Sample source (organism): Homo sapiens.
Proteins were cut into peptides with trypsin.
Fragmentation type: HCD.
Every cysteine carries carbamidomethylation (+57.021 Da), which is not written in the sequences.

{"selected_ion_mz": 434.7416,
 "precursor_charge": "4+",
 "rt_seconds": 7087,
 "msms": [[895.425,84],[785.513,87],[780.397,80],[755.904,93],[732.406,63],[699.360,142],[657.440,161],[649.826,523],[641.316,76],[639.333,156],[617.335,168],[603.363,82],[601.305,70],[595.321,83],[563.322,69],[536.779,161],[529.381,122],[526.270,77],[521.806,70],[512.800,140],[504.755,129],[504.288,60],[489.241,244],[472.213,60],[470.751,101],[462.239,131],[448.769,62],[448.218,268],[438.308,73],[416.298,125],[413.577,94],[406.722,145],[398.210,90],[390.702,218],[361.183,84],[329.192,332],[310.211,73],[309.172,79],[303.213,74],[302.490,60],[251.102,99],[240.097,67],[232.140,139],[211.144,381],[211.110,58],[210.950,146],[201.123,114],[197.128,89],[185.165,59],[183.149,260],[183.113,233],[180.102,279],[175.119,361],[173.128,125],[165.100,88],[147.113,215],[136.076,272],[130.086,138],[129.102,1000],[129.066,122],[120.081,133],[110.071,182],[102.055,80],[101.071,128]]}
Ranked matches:
1) KPLVPEMRPACKPGR | firm
Modified residues: only the fixed ones
Formula: C75H130N24O19S2
Theoretical neutral mass: 1734.9386 Da
Cleavages seen: 8 of 14
Precursor neutral mass: 1734.937 Da
Stretches of unproven order: K1-P2, M7-K12
Fragment annotation: 175.119 = y1+, 232.140 = y2+, 329.192 = y3+, 165.100 = y3++, 536.779 = y9++, 601.305 = y10++, 649.826 = y11++, 699.360 = y12++, 755.904 = y13++, 438.308 = b4+, 641.316 = y11-NH3++, 211.144 = b4-NH3++, 310.211 = PLV internal, 102.055 = immonium E